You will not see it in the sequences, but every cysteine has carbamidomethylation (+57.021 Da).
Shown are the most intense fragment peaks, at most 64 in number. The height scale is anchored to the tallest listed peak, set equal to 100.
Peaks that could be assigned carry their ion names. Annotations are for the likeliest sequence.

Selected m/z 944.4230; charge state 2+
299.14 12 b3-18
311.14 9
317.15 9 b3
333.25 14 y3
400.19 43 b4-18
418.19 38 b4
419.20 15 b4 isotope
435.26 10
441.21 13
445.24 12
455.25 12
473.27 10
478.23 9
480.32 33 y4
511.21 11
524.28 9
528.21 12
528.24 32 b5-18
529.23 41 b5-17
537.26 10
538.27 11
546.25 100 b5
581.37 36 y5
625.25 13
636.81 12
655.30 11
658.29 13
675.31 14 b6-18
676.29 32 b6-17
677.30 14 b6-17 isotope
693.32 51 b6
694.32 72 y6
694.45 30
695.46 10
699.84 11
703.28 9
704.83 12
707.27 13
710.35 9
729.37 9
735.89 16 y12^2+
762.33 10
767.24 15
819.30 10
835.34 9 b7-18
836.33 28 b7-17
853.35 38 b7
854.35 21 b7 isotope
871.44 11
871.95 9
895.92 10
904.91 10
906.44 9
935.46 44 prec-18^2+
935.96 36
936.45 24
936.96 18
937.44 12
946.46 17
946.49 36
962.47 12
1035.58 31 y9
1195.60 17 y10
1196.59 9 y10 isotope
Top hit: SDNTQFCPEDLTFVSK
Posterior probability: 99%
Next best: none
Formula: C81H122N20O30S
Theoretical neutral mass: 1886.8356 Da
Mass error: -2.2 ppm
Bond coverage: 9 of 15
Protein: Phospholipid-transporting ATPase DNF2 (DNF2, Q12675)
Protein positions: 779-794
Observed mass: 1886.831 Da
Termini: one end was not made by the enzyme
Order taken from the database: S1-N3, P8-D10, V14-K16

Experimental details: Taxon: Saccharomyces cerevisiae. Label-free proteomics of vacuoles isolated from wild-type and vps35Δ (retromer-deficient) Saccharomyces cerevisiae BY4741 cells harvested at stationary phase. The aim is to identify retromer cargoes that accumulate on vacuoles when retromer fails and that promote vacuolar membrane curvature linked to lipid droplet degradation. Sample details: strain: BY4741; material: isolated vacuoles; genotype: vps35 deletion; time: stationary phase. Protein digestion was performed with trypsin. The fragment scans are low resolution (about ±0.5 m/z).